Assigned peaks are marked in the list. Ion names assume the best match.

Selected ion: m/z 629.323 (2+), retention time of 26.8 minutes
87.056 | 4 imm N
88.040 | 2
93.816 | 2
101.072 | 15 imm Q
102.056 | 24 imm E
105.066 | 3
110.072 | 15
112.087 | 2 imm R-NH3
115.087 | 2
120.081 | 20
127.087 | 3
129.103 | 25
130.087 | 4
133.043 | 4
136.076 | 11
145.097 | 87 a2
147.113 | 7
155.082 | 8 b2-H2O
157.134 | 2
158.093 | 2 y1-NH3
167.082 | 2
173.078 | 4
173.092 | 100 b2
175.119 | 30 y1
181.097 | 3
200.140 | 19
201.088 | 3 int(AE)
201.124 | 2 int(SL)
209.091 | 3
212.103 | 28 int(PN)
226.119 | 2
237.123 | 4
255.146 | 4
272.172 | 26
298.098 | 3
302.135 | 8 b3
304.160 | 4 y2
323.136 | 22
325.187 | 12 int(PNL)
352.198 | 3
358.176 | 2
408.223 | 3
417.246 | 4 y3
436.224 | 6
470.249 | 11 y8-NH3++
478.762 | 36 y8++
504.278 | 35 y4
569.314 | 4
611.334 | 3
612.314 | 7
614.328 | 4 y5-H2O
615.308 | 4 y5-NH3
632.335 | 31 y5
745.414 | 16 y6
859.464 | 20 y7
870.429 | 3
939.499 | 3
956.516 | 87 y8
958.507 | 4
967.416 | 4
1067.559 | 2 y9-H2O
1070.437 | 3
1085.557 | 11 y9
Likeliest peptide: TAEPNLQSLER [strong]
Mods: none; Elemental formula: C52H88N16O20; Matched intensity: 71%; Cleavages seen: 9 of 10; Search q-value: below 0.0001; Organism: Mus musculus; Residues whose order the peaks leave open: T1-A2

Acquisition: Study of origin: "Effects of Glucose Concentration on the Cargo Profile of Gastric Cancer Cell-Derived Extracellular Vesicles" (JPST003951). Source species: Mus musculus. Sample conditions: strain: GAN-KP gastric cancer cells; material: extracellular vesicles from conditioned medium. Proteolytic enzyme: trypsin. MS/MS acquired on Q Exactive.